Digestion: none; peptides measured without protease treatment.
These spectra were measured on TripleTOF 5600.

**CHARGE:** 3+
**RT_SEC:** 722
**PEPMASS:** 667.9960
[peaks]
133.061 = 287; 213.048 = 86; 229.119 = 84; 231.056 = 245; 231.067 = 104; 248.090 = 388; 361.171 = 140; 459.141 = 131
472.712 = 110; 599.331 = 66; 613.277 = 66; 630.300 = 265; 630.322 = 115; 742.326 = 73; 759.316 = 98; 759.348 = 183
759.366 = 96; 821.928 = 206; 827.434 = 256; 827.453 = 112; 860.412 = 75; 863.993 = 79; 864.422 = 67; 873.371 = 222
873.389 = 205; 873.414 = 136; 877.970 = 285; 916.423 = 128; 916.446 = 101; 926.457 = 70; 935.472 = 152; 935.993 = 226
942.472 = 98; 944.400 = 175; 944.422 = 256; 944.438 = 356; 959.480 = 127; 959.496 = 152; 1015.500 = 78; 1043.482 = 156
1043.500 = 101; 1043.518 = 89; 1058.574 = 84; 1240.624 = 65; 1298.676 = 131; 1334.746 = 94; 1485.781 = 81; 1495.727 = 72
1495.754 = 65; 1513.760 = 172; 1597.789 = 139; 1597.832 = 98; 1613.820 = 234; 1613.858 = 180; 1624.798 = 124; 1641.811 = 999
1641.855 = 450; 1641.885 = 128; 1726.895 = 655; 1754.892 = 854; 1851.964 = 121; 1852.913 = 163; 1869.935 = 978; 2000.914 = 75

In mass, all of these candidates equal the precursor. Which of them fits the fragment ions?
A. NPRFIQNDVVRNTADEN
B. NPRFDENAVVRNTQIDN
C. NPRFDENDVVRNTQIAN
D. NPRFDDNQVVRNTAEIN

Best fit: B
Matched b and y fragment ions: 3 for A, 18 for B, 6 for C and 4 for D.

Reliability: 0.99
Annotation: b14 at 1641.811 | b16 at 1869.935 | b15 at 1754.892 | a15 at 1726.895 | y2 at 248.090 | y1 at 133.061 | b5 at 630.300 | b8 at 944.422 | a14 at 1613.820 | b7 at 873.389 | b6 at 759.348 | b13 at 1513.760 | b16-NH3 at 1852.913 | b9 at 1043.482 | y8 at 959.496 | b16^2 at 935.472 | y3 at 361.171 | b11 at 1298.676 | b14-NH3 at 1624.798 | b8^2 at 472.712 | y8-NH3 at 942.472 | int ID at 229.119 | y9 at 1058.574 | a9 at 1015.500 | y7 at 860.412 | b6-NH3 at 742.326 | b13-H2O at 1495.727 | b16-H2O^2 at 926.457 | b5-NH3 at 613.277